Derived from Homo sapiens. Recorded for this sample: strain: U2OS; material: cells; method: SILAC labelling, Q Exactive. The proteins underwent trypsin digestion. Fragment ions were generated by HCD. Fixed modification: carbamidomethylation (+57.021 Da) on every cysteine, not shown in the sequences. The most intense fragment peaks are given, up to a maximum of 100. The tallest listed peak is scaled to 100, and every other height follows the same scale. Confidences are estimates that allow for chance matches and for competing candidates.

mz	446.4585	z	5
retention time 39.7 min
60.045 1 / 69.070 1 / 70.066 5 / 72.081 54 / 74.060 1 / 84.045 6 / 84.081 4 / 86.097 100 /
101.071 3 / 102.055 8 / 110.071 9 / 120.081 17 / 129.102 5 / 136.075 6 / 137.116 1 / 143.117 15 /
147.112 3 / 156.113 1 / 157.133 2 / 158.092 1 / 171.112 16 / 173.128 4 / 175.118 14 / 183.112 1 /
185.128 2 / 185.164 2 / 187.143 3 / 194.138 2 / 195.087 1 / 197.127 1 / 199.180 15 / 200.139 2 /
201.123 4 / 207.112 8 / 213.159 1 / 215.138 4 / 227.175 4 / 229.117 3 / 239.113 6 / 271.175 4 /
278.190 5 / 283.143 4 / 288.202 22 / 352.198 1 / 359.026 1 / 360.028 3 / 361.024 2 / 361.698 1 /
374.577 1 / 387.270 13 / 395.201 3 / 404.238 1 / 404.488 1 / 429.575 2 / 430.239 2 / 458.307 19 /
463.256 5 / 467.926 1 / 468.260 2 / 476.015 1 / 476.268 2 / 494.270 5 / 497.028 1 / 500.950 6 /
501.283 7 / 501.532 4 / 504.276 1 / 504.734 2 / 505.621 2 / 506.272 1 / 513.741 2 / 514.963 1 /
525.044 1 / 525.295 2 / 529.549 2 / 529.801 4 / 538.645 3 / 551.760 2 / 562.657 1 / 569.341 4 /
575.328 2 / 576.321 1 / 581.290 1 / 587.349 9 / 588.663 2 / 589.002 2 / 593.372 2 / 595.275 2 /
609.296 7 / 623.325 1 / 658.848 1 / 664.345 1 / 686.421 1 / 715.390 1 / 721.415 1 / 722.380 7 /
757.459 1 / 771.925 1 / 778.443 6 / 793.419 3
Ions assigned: 175.118 [y1], 288.202 [y2], 387.270 [y3], 194.138 [y3²⁺], 458.307 [y4], 587.349 [y5], 686.421 [y6], 757.459 [y7], 588.663 [y15³⁺], 227.175 [b2], 771.925 [b13²⁺], 158.092 [y1-NH3], 271.175 [y2-NH3], 569.341 [y5-H2O], 199.180 [a2], 143.117 [AV-CO internal], 157.133 [LA-CO internal], 171.112 [AV internal], 185.128 [LA internal], 185.164 [VL-CO internal], 187.143 [LT-CO internal], 197.127 [LT-H2O internal], 201.123 [VE-CO internal], 213.159 [VL internal], 215.138 [LT internal], 229.117 [VE internal], 239.113 [TH internal], 352.198 [LTH internal], 72.081 [immonium V], 74.060 [immonium T], 84.045 [immonium E-H2O], 84.081 [immonium K-NH3], 86.097 [immonium L/I], 102.055 [immonium E], 110.071 [immonium H], 120.081 [immonium F], 589.002 [y15³⁺ 13C]
Shortlist:
  LLTHHKDHFTKLAVEAVLR (firm, 99%)
Mods: none | Explained intensity: 69% | Bond coverage: 9 of 18 | Species: Homo sapiens